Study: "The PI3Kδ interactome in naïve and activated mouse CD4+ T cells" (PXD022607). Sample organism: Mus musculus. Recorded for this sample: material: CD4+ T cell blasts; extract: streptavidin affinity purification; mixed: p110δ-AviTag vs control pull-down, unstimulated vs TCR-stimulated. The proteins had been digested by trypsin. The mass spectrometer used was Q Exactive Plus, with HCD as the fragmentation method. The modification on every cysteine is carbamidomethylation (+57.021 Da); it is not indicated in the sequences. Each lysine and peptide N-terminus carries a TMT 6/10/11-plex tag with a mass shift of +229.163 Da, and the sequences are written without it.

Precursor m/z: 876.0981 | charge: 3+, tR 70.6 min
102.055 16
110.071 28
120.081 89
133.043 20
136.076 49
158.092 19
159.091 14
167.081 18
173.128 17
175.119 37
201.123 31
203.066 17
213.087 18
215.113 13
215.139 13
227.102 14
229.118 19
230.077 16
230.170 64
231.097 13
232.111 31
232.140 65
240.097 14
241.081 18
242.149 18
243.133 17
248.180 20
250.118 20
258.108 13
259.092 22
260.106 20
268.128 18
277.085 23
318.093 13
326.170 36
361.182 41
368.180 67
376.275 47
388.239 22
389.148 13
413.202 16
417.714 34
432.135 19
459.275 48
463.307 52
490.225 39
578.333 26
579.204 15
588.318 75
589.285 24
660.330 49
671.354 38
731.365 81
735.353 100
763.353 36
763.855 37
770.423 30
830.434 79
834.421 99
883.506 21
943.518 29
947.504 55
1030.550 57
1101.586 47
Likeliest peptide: SAAEM[Oxidation]VLSDDNFASIVAAVEEGR
Reliability: high, 99%
Other candidates: n/a
PTMs: oxidation on M5 | Calculated mass: 2625.2795 Da | Precursor mass error: -2.7 ppm | Organism: Mus musculus | Residues whose order the peaks leave open: S1-A2, S8-F12, A18-V19
Annotation: b5 (735.353) | b6 (834.421) | imm. F (120.081) | y7 (731.365) | y8 (830.434) | b4 (588.318) | y2 (232.140) | cleaved tag (230.170) | y10 (1030.550) | b7 (947.504) | y6 (660.330) | b3 (459.275) | y11 (1101.586) | y3 (361.182) | y4 (490.225) | b5-CH4SO (671.354) | y1 (175.119) | internal LS (201.123) | b6-CH4SO (770.423) | y9 (943.518) | internal EM[Oxidation] (277.085) | b2 (388.239) | internal EE (259.092) | b7-CH4SO (883.506) | internal SDDN (432.135) | y1-NH3 (158.092) | internal VE (229.118) | internal VAA (242.149) | internal EE-H2O (241.081) | internal LS-CO (173.128) | internal SD (203.066) | internal DN (230.077) | imm. E (102.055) | y2-NH3 (215.113) | internal SDD (318.093) | internal EE-CO (231.097)